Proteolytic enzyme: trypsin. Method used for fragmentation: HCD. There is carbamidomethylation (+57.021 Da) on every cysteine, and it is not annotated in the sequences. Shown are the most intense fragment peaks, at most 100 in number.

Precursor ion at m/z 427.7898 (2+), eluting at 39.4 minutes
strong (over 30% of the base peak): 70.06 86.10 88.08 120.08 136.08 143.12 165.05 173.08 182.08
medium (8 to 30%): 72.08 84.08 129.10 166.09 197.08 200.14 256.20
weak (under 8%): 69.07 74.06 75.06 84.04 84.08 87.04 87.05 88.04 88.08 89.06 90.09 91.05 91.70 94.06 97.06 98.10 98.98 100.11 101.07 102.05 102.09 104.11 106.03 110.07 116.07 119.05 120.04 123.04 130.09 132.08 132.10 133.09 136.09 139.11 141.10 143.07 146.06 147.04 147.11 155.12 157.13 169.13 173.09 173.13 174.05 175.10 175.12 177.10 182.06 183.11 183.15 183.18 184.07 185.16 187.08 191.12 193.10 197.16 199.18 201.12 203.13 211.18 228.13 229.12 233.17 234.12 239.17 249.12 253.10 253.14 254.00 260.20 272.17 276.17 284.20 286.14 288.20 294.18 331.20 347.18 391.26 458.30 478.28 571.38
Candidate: none found